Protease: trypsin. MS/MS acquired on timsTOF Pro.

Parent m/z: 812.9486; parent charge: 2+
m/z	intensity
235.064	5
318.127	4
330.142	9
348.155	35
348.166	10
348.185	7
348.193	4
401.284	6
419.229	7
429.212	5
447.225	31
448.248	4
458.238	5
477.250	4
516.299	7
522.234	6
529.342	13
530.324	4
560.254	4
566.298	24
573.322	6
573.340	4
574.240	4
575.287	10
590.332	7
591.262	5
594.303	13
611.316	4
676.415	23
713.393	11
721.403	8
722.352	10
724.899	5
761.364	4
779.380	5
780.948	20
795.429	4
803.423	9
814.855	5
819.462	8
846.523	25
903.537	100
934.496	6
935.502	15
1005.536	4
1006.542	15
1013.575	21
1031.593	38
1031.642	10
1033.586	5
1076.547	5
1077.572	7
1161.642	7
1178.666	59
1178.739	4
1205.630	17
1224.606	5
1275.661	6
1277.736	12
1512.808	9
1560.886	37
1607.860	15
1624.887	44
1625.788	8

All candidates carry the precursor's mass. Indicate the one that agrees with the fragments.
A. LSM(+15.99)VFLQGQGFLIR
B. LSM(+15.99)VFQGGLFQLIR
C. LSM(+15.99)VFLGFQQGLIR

Choice B (LSM(+15.99)VFQGGLFQLIR). Matched b and y ions stand at 9 for A, 15 for B and 9 for C.

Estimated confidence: very strong
Fragment assignments: 401.284 (y3), 529.342 (y4), 676.415 (y5), 846.523 (y7), 903.537 (y8), 1031.593 (y9), 516.299 (y9^2), 1178.666 (y10), 1277.736 (y11), 348.155 (b3), 447.225 (b4), 594.303 (b5), 722.352 (b6), 779.380 (b7), 1224.606 (b11), 1161.642 (y10-NH3), 330.142 (b3-H2O), 429.212 (b4-H2O), 761.364 (b7-H2O), 566.298 (a5), 780.948 (parent-CH4SO^2), 1624.887 (parent), 522.234 (int(M(+15.99)VFQ))
Likely interfering peptide: AYLAGAAADVFEIGVR, 2+, precursor 811.93. Ions: 348.193 (b3), 419.229 (b4), 934.496 (y8), 1005.536 (y9), 1275.661 (y13)